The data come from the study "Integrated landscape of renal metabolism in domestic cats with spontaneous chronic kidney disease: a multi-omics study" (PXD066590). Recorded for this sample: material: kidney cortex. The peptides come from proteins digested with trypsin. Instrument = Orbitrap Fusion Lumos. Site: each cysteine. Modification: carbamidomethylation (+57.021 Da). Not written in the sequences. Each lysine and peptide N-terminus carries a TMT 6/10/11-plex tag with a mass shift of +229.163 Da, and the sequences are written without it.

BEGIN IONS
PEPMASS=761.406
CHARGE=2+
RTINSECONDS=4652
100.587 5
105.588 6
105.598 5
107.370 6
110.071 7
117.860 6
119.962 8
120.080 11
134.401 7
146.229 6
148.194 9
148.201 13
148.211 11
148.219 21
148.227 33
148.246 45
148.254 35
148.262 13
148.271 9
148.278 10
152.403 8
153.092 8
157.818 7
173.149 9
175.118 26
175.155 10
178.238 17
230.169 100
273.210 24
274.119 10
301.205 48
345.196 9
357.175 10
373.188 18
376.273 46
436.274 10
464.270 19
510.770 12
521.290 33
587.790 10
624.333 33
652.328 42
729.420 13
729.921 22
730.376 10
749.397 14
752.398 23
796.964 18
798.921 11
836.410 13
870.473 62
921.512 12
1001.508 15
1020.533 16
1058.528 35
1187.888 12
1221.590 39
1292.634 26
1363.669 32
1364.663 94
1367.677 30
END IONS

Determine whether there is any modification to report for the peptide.
The answer is no.

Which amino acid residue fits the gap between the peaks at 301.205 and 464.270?
gap=163.065; residue=tyrosine (Y); residue mass=163.063

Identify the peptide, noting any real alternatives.
AYGMPSLAAAGQR - firm, 99%

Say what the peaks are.
y(1) at 175.12, cleaved tag at 230.17, a(1) at 273.21, b(1) at 301.21, a(2) at 436.27, b(2) at 464.27, b(3) at 521.29, a(4) at 624.33, b(4) at 652.33, precursor-H2O^2+ at 752.40, b(6) at 836.41, y(9) at 870.47, y(10) at 1001.51, b(8) at 1020.53, y(11) at 1058.53, y(12) at 1221.59